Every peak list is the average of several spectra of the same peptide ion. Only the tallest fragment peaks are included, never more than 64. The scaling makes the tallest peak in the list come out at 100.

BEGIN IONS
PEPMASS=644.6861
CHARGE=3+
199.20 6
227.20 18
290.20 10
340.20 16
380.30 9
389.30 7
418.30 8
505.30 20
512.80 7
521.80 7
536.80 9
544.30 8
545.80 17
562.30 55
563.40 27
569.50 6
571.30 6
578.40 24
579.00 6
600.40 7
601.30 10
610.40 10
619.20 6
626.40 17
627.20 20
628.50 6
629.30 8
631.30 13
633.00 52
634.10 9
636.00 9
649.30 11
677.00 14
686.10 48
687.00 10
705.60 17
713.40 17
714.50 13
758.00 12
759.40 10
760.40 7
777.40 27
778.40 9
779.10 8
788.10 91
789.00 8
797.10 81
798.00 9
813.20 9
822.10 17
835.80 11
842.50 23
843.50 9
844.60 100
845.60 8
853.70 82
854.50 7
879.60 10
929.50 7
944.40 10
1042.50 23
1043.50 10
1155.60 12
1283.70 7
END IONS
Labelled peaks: y2 +DR (290.20), y3 +Q (418.30), y4 +S (505.30), y5 +G (562.30), y6 +S (649.30), y7 +Q (777.40), y7 2+ (389.30), y10 2+ +SLL (545.80), y11 2+ +E (610.40), y14 2+ +PYL (797.10), y15 2+ +L (853.70), b2 +LL (227.20), b3 +L (340.20), b5 +PY (600.40), b6 +L (713.40), b7 +E (842.50), b8 +S (929.50), b9 +L (1042.50), b9 2+ (521.80), b10 +L (1155.60), b10 2+ (578.40), b11 +Q (1283.70), b12 2+ +S (686.10), b14 2+ +GS (758.00), b15 2+ +Q (822.10), b16 2+ +D (879.60), y5-H2O (544.30), y6-H2O (631.30), y7-H2O (759.40), y10-H2O 2+ (536.80), y11-H2O 2+ (601.30), y14-H2O 2+ (788.10), y15-H2O 2+ (844.60), b9-H2O 2+ (512.80), b10-H2O 2+ (569.50), b12-H2O 2+ (677.00), b13-H2O 2+ (705.60), b15-H2O 2+ (813.20), a2 (199.20), y5 13C (563.40), y7 13C (778.40), b7 13C (843.50), b9 13C (1043.50)
Best match: LLLPYLESLLQSGSQDR
Confidence: high, 99%
Competing matches: none close
Mods: none; Matched intensity: 80%; From protein: Probable clathrin heavy chain (chc1, Q10161); Taxon: Schizosaccharomyces pombe

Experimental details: Organism(s): Schizosaccharomyces pombe. MS2 fragmentation method: CID. Fragment masses are of low resolution, good to about 0.5 m/z.